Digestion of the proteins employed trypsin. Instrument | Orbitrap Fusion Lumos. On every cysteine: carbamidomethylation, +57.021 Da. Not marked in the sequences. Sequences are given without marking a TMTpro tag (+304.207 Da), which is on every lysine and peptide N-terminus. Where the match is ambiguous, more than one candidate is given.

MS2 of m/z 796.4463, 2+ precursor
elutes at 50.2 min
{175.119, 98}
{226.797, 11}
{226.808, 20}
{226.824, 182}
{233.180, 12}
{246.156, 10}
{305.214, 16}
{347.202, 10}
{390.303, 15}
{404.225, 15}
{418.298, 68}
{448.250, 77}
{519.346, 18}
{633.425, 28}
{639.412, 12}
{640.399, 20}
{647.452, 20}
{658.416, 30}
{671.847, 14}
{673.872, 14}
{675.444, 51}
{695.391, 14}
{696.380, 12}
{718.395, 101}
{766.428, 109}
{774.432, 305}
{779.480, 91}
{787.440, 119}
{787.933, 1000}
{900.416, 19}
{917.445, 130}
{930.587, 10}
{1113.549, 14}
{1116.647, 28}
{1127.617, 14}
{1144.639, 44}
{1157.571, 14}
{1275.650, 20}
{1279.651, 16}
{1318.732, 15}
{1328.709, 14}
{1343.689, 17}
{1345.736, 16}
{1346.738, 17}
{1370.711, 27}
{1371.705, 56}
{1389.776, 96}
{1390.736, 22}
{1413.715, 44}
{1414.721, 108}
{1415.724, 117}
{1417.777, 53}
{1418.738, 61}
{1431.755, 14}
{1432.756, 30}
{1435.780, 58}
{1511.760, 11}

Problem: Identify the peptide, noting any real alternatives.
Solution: LTRPWGETTAR (prob. 0.99)

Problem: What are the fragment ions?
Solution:
175.119: y1
246.156: y2
305.214: whole tag
347.202: y3
390.303: a1
418.298: b1
448.250: y4
519.346: b2
647.452: a3
658.416: b3-NH3
673.872: b9++
675.444: b3
787.440: precursor-H2O++
787.933: precursor-NH3++
900.416: y8-NH3
917.445: y8
1116.647: a7
1127.617: b7-NH3
1144.639: b7
1157.571: y10-NH3
1346.738: b9
1389.776: a10
1417.777: b10

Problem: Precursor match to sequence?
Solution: The computed m/z is 796.4474; the error is therefore -1.4 ppm.